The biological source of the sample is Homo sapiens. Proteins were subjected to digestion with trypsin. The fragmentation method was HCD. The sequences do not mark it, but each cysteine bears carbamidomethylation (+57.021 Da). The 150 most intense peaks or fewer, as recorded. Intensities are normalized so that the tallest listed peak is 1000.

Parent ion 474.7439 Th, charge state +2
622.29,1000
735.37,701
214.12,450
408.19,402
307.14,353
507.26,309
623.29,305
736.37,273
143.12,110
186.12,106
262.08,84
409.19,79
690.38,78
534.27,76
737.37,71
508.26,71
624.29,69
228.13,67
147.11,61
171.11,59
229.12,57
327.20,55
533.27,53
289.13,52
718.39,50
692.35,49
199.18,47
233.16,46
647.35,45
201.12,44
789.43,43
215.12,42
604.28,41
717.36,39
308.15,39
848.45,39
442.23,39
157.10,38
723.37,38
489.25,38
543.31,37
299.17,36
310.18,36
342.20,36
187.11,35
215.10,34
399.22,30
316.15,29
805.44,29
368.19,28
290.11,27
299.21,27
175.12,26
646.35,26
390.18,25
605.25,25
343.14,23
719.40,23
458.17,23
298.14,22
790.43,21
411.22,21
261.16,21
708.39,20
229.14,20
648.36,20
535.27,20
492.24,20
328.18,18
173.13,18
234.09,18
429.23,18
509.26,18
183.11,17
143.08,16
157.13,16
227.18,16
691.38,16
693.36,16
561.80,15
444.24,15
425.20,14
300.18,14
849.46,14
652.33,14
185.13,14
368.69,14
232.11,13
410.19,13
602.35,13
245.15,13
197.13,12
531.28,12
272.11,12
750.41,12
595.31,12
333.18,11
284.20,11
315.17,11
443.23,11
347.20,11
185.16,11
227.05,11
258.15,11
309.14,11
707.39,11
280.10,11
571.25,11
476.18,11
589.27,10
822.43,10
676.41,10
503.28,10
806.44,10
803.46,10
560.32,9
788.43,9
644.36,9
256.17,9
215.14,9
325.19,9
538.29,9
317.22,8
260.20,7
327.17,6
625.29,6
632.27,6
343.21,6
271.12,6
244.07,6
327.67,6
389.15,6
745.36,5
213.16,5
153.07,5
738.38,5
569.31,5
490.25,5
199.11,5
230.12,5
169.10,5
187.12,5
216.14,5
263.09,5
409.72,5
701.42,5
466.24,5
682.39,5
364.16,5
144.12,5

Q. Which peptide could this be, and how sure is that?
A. [Carbamyl]-GLLDVTCK
Confidence in the match: 0.99

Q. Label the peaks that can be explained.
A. 147.11 -> y1 | 173.13 -> internal VT-CO | 183.11 -> internal VT-H2O | 186.12 -> a2 | 187.11 -> internal DV-CO | 187.12 -> a2 iso1 | 199.18 -> internal LL-CO | 201.12 -> internal VT | 214.12 -> b2 | 215.10 -> internal DV | 215.12 -> b2 iso1 | 227.18 -> internal LL | 229.12 -> internal LD | 230.12 -> internal LD iso1 | 234.09 -> internal TC-CO | 244.07 -> internal TC-H2O | 262.08 -> internal TC | 263.09 -> internal TC iso1 | 289.13 -> y2-H2O | 290.11 -> y2-NH3 | 298.14 -> internal DVT-H2O | 299.21 -> a3 | 307.14 -> y2 | 308.15 -> y2 iso1 | 316.15 -> internal DVT | 327.20 -> b3 | 342.20 -> internal LLD | 343.21 -> internal LLD iso1 | 368.19 -> y6 2+ | 368.69 -> y6 2+ iso1 | 390.18 -> y3-H2O | 408.19 -> y3 | 409.19 -> y3 iso1 | 429.23 -> internal LDVT | 442.23 -> b4 | 443.23 -> b4 iso1 | 476.18 -> internal DVTC | 489.25 -> y4-H2O | 490.25 -> y4-H2O iso1 | 507.26 -> y4 | 508.26 -> y4 iso1 | 604.28 -> y5-H2O | 622.29 -> y5 | 623.29 -> y5 iso1 | 624.29 -> y5 iso2 | 625.29 -> y5 iso3 | 717.36 -> y6-H2O | 735.37 -> y6 | 736.37 -> y6 iso1 | 737.37 -> y6 iso2 | 738.38 -> y6 iso3 | 848.45 -> y7 | 849.46 -> y7 iso1

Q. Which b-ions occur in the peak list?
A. b2, b3 and b4.